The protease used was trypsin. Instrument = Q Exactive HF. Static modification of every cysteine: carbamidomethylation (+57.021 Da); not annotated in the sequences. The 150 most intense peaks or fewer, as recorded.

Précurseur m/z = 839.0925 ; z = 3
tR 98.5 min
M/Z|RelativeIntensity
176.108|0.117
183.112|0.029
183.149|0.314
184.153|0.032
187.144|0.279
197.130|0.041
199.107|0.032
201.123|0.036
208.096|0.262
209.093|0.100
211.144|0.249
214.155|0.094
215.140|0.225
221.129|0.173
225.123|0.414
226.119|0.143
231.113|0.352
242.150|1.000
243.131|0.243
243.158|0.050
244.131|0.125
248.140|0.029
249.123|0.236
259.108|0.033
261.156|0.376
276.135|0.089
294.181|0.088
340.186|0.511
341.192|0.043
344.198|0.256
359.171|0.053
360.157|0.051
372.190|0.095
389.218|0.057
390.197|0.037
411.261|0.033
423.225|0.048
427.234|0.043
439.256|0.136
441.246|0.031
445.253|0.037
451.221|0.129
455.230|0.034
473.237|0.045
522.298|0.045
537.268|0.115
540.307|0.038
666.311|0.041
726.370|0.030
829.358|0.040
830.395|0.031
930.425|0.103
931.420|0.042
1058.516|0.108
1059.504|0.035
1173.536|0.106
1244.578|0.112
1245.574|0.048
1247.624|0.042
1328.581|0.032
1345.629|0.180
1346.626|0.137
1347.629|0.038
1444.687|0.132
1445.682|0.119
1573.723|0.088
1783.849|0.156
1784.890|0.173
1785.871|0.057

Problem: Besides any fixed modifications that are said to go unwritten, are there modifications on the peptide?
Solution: Modifications to report: none.

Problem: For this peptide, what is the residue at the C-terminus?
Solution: Lysine, i.e. K.

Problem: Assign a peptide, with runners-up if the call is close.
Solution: IQFTIEPLEVTADKTYEFENK (confidence 0.99)

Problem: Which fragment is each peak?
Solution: 183.11 internal VT-18, 183.15 internal PL-28, 184.15 internal PL-28 iso1, 187.14 internal TI-28, 197.13 internal TI-18, 201.12 internal VT, 211.14 internal PL, 214.16 a2, 215.14 internal TI, 221.13 internal FT-28, 225.12 b2-17, 231.11 internal FT-18, 242.15 b2, 244.13 y2-17, 248.14 internal QF-28, 249.12 internal FT, 261.16 y2, 276.14 internal QF, 340.19 internal IEP, 341.19 internal IEP iso1, 372.19 b3-17, 389.22 b3, 390.20 y3, 439.26 internal PLEV, 473.24 b4-17, 537.27 y4, 666.31 y5, 829.36 y6, 930.43 y7, 931.42 y7 iso1, 1058.52 y8, 1173.54 y9, 1244.58 y10, 1245.57 y10 iso1, 1328.58 y11-17, 1345.63 y11, 1346.63 y11 iso1, 1347.63 y11 iso2, 1444.69 y12, 1445.68 y12 iso1, 1573.72 y13, 1783.85 y15

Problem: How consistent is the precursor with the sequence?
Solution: The expected m/z is 839.0916, making the error +1.1 ppm.